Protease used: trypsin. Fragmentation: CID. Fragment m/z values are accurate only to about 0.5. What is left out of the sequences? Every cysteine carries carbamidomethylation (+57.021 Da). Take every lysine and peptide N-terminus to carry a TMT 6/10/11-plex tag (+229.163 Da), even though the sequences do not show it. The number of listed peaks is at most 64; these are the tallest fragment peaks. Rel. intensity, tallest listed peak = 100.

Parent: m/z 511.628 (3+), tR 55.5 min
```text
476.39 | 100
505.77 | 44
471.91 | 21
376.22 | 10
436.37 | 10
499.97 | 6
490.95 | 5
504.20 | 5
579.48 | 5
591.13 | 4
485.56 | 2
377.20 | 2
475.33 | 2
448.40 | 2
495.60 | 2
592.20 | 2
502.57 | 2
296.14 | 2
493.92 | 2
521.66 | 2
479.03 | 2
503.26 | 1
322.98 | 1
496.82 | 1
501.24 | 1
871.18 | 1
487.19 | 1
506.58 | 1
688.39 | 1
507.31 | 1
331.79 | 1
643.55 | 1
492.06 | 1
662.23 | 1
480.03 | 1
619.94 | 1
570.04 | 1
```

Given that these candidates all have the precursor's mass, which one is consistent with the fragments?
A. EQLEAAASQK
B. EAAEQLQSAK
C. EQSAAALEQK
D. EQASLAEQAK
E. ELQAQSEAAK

Answer: A, EQLEAAASQK. Matching the b and y ions to the spectrum gives 8 for A, 5 for B, 4 for C, 2 for D and 2 for E.

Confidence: fairly confident, 85%
Other contenders: EERVQASQK [doubtful, 15%]
Ion assignments (best match): y1 (376.22); y1 M+1 (377.20); b6(2+) (436.37); b7(2+) (471.91); y2 (504.20); precursor-18(3+) (505.77); y3 (591.13); y3 M+1 (592.20)